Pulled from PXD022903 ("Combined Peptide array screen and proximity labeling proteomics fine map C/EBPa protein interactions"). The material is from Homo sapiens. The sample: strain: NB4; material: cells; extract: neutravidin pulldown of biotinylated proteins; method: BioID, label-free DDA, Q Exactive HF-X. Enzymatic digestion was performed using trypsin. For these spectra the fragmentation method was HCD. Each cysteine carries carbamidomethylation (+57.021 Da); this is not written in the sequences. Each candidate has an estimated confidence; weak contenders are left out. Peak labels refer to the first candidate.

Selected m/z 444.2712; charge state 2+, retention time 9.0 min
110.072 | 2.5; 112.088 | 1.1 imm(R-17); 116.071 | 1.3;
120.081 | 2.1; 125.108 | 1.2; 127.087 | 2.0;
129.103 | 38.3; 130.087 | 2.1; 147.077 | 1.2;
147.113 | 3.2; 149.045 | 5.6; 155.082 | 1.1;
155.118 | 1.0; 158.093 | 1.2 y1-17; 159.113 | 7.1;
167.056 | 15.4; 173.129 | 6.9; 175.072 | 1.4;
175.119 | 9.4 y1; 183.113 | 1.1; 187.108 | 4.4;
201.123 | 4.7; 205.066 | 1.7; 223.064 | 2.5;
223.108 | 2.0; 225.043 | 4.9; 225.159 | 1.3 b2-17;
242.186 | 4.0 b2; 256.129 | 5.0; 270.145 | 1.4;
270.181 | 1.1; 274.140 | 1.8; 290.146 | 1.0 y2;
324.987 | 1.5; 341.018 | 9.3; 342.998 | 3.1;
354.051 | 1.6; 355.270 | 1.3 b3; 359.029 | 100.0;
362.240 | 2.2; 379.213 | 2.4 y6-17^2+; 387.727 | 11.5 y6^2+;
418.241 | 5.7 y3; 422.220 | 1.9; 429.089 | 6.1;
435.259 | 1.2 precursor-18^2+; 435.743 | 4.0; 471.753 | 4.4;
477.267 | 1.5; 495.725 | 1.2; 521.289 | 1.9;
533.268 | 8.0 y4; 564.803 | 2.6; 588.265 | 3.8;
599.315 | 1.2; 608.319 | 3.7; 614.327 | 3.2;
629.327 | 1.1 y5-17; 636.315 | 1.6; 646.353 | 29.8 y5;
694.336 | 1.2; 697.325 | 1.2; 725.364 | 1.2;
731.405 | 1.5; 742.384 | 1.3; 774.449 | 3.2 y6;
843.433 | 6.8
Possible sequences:
- LKLDKDR (secure)
Modified residues: none; Precursor mass error: +4.8 ppm; Explained intensity: 22%; Measured neutral mass: 886.528 Da; Residues whose order the peaks leave open: none
Likely also present: LSSVVTQHDSKK (3+), giving 147.113: y1 | 201.123: b2 | 362.240: y3 | 477.267: y4 | 614.327: y5 | 742.384: y6 | 843.433: y7